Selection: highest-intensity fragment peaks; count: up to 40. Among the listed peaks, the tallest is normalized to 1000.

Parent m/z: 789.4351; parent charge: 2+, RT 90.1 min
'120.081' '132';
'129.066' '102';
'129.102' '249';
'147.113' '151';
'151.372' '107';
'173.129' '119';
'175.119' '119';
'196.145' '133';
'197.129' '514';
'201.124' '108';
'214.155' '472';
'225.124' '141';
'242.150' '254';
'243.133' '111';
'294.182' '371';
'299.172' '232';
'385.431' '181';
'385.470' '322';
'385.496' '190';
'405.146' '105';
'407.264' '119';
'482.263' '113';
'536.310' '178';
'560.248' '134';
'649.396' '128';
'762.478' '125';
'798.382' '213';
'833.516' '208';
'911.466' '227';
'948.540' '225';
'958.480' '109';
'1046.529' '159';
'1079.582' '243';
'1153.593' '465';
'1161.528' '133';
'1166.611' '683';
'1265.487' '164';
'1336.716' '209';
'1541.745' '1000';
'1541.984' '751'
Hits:
#1 QLGLSMDALLEIFK 0.99
Modified residues: none
Explained intensity: 58%
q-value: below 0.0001
Fragment assignments: 1166.611 (y10); 214.155 (a2); 1153.593 (b11-18); 294.182 (y2); 242.150 (b2); 129.102 (y1-18); 1079.582 (y9); 299.172 (b3); 911.466 (b9-18); 948.540 (y8); 798.382 (b8-18); 1336.716 (y12); 833.516 (y7); 536.310 (y4); 147.113 (y1); 225.124 (b2-17); 120.081 (Imm-F); 649.396 (y5); 762.478 (y6); 173.129 (internal LS-28); 407.264 (y3); 482.263 (b5-17); 243.133 (internal LE); 201.124 (internal LS); 405.146 (internal SMDA)

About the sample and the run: Conditions of this sample: organism: Treponema phagedenis; material: cell pellet. Protein digestion was performed with trypsin. The instrument in this experiment was Q Exactive.